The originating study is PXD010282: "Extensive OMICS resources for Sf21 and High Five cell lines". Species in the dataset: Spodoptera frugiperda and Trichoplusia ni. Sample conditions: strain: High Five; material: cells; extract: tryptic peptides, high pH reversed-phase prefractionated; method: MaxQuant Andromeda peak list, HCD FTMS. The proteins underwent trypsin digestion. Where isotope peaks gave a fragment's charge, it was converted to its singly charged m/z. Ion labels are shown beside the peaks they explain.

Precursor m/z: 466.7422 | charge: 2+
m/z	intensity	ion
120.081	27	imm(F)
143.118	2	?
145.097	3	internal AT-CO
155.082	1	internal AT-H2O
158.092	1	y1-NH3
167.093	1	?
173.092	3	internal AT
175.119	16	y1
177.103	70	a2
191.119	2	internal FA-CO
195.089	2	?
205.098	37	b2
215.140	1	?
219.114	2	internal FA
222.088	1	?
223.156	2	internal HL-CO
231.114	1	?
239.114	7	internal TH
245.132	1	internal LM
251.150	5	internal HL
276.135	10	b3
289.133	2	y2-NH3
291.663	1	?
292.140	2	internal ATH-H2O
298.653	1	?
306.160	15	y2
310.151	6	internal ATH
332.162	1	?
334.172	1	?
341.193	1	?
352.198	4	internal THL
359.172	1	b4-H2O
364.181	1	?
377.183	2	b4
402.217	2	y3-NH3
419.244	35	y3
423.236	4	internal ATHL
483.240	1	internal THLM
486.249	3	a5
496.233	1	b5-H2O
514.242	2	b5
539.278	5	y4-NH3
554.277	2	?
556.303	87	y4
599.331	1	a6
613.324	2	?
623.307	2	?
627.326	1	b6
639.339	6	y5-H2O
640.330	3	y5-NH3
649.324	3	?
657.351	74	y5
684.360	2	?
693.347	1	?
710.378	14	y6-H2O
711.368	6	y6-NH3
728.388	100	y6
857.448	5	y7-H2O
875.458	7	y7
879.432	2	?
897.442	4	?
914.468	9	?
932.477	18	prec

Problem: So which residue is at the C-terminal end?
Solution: R, that is, arginine.

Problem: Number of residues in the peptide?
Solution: The peptide has 8 residues.

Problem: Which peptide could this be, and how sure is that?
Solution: GFATHLMR
Reliability: 0.99

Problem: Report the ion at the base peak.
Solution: The signal at m/z 728.388 is annotated y6: the last 6 residues (ATHLMR), charge 1+.

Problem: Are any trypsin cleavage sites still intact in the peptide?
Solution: Zero.

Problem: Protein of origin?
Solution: Small ribosomal subunit protein eS17 (RpS17, Q962R2, Spodoptera frugiperda), residues 52 to 59 (other genes whose proteins hold it: 1).

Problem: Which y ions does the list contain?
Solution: y1, y2, y3, y4, y5, y6 and y7.